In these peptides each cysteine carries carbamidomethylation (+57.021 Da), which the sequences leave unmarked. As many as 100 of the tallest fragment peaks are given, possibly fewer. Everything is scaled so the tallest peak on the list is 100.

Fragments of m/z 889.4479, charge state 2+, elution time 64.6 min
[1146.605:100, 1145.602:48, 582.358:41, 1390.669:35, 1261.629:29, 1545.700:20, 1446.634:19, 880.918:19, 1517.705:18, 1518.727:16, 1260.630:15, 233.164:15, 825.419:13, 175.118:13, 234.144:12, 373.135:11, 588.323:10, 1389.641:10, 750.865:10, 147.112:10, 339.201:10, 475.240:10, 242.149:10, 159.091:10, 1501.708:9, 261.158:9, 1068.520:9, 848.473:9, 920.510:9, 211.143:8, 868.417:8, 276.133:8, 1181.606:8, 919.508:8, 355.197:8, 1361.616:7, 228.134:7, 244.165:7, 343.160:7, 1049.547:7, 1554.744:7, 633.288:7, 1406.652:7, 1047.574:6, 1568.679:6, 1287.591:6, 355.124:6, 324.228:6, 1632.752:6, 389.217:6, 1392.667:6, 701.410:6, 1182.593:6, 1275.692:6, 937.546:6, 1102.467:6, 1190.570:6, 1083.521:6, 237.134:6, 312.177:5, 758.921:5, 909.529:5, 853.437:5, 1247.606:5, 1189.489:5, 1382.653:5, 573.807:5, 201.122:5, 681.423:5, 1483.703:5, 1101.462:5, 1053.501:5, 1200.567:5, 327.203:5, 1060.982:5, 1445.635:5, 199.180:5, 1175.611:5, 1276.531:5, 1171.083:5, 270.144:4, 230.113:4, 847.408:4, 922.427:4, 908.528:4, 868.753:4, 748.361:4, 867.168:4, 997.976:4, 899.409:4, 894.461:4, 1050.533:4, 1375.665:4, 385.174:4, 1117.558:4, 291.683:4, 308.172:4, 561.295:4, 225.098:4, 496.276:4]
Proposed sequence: LFQEDPEAFLLYHR 99%
Mass error: -1.3 ppm | Explained intensity: 20% | Backbone bonds with an ion: 11 of 13 | From protein: Ribosomal RNA-processing protein 8 (RRP8, O43159) | Location: 269-282 | Protein's organism: Homo sapiens | Stretches of unproven order: L1-F2, P6-E7
Interpreted peaks: 175.12 = y1, 233.16 = a2, 261.16 = b2, 312.18 = y2, 389.22 = b3, 475.24 = y3, 588.32 = y4, 633.29 = b5, 701.41 = y5, 750.87 = y12-NH3++, 848.47 = y6, 919.51 = y7, 920.51 = y7 isotope, 1145.60 = y9, 1190.57 = b10, 1260.63 = y10

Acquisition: Source organism: Homo sapiens. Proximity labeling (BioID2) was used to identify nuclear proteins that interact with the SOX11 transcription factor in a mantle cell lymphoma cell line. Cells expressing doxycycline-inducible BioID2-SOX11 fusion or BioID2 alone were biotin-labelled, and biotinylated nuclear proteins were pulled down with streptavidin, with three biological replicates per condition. Recorded for this sample: strain: JVM2; material: nuclear protein extract; genotype: BioID2-SOX11 fusion; treatment: doxycycline 0.1 ug/mL and biotin 50 uM; time: 24 h; extract: streptavidin pull-down of biotinylated proteins. Proteolysis: trypsin. Mass spectrometer Orbitrap Fusion Lumos, fragmentation HCD.